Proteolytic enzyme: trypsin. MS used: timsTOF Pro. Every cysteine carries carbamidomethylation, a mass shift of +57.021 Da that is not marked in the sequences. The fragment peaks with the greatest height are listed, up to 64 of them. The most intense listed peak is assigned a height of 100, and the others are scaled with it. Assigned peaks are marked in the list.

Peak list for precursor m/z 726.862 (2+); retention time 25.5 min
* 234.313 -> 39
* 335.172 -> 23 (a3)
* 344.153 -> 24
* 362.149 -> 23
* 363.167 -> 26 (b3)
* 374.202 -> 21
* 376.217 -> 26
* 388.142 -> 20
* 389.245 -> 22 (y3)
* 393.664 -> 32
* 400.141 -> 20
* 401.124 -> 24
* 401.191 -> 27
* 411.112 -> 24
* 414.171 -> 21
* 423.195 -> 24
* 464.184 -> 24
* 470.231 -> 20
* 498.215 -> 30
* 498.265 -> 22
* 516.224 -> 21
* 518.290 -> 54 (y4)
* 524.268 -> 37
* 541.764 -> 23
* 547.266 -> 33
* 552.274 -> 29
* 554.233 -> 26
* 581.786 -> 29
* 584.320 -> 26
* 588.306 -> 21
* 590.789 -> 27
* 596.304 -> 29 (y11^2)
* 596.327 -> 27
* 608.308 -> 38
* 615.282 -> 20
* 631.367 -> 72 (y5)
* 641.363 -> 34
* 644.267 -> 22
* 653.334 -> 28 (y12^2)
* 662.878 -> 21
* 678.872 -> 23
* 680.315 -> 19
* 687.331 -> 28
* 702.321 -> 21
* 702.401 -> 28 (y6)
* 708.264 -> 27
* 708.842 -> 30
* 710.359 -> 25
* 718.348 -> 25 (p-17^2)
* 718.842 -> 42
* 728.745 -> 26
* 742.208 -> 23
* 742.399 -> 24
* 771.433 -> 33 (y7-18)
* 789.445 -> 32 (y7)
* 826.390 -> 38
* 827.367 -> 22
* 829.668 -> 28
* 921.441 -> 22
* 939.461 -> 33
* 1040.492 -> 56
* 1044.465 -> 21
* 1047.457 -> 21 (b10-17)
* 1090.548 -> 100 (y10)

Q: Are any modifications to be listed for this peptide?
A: Negative.

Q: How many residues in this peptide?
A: Its length is 13 residues.

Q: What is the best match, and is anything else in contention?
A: FNTSDVSAIEKNK [confident, 99%]

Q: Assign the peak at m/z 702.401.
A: m/z 702.401: y6, the last 6 residues (AIEKNK), charge 1+.

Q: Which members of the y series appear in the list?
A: y3, y4, y5, y6, y7, y10, y11 and y12.

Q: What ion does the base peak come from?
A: m/z 1090.548: y10, the last 10 residues (SDVSAIEKNK), charge 1+.

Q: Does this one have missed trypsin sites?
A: 1, C-terminal to K11.